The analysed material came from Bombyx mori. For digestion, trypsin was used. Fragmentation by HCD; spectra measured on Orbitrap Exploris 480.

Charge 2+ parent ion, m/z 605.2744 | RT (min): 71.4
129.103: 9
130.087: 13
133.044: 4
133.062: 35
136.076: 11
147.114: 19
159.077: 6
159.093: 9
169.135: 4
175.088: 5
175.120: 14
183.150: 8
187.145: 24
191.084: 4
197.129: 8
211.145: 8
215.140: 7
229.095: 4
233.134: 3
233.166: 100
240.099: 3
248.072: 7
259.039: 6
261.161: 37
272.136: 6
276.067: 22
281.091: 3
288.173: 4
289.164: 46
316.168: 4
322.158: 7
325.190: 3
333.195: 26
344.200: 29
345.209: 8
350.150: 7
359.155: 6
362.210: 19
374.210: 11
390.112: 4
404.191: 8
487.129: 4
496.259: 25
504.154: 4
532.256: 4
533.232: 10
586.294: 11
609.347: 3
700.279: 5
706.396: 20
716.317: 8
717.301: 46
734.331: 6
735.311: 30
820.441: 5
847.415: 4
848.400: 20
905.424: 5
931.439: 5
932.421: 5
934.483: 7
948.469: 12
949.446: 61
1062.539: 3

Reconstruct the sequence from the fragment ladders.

The precursor at m/z 605.2744, charge 2+, has a neutral mass of 1208.534 Da.

y ions, from the C-terminus, starting at water plus a proton (19.018):
y1 147.114: +128.096 = K
y2 333.195: +186.081 = W
y3 496.259: +163.064 = Y
y4 609.347: +113.088 = L/I
y5 706.396: +97.049 = P
y6 820.441: +114.045 = N
y7 934.483: +114.042 = N
Remainder from the last y ion to MH+: 275.06 = a gap (could be C(+57.02) + D, in either order)

b ladder (N-terminus first), start = proton (1.007):
b2 276.067: +275.060 = a gap (could be C(+57.02) + D, in either order)
b3 390.112: +114.045 = N
b4 504.154: +114.042 = N

Partial sequence: [275.060 Da]NNPLYWK. L is written for L/I.

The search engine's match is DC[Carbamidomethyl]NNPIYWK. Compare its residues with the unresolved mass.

The gap of 275.060 is DC[Carbamidomethyl], calculated 275.058.
The whole peptide comes to 1208.528 Da, against 1208.534 measured.

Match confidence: 0.99
Peak identities: 129.103 [y1-H2O], 130.087 [y1-NH3], 133.044 [Imm-C(cam)], 136.076 [Imm-Y], 147.114 [y1], 159.093 [Imm-W], 248.072 [a2], 276.067 [b2], 316.168 [y2-NH3], 325.190 [internal NPI], 333.195 [y2], 374.210 [internal PIY], 390.112 [b3], 487.129 [b4-NH3], 496.259 [y3], 504.154 [b4], 609.347 [y4], 706.396 [y5], 820.441 [y6], 934.483 [y7]